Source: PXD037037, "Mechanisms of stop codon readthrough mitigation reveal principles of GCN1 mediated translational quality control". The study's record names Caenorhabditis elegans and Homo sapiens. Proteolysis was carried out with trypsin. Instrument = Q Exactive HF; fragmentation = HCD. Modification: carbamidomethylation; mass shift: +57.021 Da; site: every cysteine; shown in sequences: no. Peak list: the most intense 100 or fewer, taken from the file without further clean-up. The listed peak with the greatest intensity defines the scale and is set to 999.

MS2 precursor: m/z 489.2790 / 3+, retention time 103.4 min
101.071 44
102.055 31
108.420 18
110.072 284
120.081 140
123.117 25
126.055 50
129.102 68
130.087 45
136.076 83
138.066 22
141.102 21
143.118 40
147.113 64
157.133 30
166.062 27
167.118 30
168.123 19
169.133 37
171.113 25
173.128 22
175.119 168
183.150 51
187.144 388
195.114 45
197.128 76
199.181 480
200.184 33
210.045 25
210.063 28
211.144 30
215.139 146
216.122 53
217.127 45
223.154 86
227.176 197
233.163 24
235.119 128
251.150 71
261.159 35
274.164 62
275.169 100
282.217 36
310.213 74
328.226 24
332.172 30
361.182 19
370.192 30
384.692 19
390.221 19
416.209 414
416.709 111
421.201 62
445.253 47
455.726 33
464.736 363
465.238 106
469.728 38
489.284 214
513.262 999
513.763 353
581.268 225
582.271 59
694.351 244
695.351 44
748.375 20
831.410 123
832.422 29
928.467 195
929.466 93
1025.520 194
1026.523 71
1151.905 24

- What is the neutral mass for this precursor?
  1464.815 Da, calculated as (m/z − 1.00728) × 3.

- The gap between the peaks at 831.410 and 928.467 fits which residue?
  Gap of 97.057 observed, consistent with residue mass 97.053 for proline (P).

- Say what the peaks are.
  102.055: immonium E, 110.072: immonium H, 136.076: immonium Y, 143.118: int LG-CO, 167.118: int PP-CO, 171.113: int LG, 175.119: y1, 183.150: int IP-CO, 187.144: int LT-CO, 195.114: int PP, 197.128: int LT-H2O, 199.181: a2, 200.184: a2+i, 211.144: int IP, 215.139: int LT, 223.154: int HL-CO, 227.176: b2, 235.119: int PH, 251.150: int HL, 310.213: b3-H2O, 328.226: b3, 332.172: int PPH, 361.182: y3, 416.209: y7^2, 416.709: y7^2+i, 445.253: int IPPH, 455.726: y8-H2O^2, 464.736: y8^2, 465.238: y8^2+i, 513.262: y9^2, 513.763: y9^2+i, 581.268: y5, 582.271: y5+i, 694.351: y6, 695.351: y6+i, 831.410: y7, 928.467: y8, 929.466: y8+i, 1025.520: y9, 1026.523: y9+i

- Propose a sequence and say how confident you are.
    ILTIPPHLGYGER, 0.99

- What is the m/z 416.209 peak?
  What appears at m/z 416.209 is y7^2, namely the last 7 residues (HLGYGER), charge 2+.

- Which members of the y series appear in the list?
  y1, y3, y5, y6, y7, y8 and y9.

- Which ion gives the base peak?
  The identity of the m/z 513.262 peak is y9^2: the last 9 residues (PPHLGYGER), charge 2+.